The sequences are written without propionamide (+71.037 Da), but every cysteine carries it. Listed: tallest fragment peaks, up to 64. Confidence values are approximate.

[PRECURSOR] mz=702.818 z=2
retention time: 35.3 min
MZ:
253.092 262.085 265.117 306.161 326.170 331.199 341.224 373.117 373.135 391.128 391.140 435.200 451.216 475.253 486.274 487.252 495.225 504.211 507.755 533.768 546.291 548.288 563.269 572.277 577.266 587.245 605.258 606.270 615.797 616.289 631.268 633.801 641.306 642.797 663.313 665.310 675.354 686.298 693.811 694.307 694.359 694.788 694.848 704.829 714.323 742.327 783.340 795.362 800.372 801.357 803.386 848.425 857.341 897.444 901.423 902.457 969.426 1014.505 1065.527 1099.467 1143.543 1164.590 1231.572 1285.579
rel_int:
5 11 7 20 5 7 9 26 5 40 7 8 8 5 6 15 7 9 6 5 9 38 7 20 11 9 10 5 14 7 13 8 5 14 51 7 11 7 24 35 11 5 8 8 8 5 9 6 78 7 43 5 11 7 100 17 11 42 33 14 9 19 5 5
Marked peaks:
306.161 y2
435.200 y3
548.288 y4
663.313 y5
800.372 y6
901.423 y7
451.216 y7 2+
1014.505 y8
507.755 y8 2+
1143.543 y9
572.277 y9 2+
615.797 y10 2+
262.085 b2
391.128 b3
504.211 b4
605.258 b5
742.327 b6
857.341 b7
1099.467 b9
783.340 y6-NH3
563.269 y9-H2O 2+
373.117 b3-H2O
587.245 b5-H2O
577.266 a5
714.323 a6
693.811 parent-H2O 2+
694.307 parent-NH3 2+
253.092 internal HD
Peptide: CSELTHDLEMR
Confidence in the match: 99%
Mods: only the fixed ones | Calculated monoisotopic mass: 1403.6173 Da | Share of listed intensity explained: 64% | Bond coverage: 9 of 10 | Protein: Coiled-coil domain-containing 92B (CCDC92B, A0A8I5KY20) | Position in protein: 42-52 | Species: Homo sapiens

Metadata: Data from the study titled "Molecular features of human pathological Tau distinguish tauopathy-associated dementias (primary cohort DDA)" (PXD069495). The sample was prepared from Homo sapiens. Proteins were digested with trypsin. The mass spectrometer used for acquisition was timsTOF Pro.